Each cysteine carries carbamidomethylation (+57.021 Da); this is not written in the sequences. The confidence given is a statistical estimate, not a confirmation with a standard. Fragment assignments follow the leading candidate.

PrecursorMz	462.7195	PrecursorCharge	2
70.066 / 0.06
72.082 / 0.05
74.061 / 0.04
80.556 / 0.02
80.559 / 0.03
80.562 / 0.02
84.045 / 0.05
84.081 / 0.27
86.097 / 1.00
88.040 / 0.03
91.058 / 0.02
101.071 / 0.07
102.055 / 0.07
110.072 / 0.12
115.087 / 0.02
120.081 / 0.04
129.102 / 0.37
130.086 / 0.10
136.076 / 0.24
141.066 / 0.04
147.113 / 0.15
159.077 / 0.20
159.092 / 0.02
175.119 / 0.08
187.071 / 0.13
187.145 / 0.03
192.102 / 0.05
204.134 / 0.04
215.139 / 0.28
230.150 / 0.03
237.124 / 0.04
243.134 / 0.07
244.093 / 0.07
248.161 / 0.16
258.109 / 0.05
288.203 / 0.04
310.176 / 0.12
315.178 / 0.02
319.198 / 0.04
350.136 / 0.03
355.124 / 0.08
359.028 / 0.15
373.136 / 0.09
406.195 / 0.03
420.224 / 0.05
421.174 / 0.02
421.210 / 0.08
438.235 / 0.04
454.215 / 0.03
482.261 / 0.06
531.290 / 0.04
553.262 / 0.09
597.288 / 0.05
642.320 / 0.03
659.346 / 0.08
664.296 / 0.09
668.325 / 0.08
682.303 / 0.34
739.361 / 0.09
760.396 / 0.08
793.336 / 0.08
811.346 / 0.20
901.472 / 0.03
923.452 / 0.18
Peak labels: 147.113: y(1) +K; 310.176: y(2) +Y; 438.235: y(3) +Q; 553.262: y(4) +D; 682.303: y(5) +E; 811.346: y(6) +E; 243.134: b(2) +LE; 129.102: y(1)-H2O; 130.086: y(1)-NH3; 420.224: y(3)-H2O; 421.210: y(3)-NH3; 664.296: y(5)-H2O; 793.336: y(6)-H2O; 215.139: a(2); 244.093: int(DQ); 355.124: int(EDQ-H2O); 373.136: int(EDQ); 84.045: imm(E-H2O); 84.081: imm(K-NH3); 86.097: imm(L/I); 88.040: imm(D); 101.071: imm(Q); 102.055: imm(E); 136.076: imm(Y)
Possible identities:
1. LEEDQYK - 99%
PTMs: none
Calculated mass: 923.4236 Da
Matched intensity: 63%
Backbone bonds with an ion: 6 of 6
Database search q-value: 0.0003
Source protein: PQQ-binding-like beta-propeller repeat protein (FUT82_05460, A0A0B7GUK1)
Position in protein: 249-255
Measured neutral mass: 923.424 Da
Order not shown by the fragments: none

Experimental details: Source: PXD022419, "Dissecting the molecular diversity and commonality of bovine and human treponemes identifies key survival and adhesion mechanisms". Proteins were subjected to digestion with trypsin. Instrument of acquisition: Q Exactive.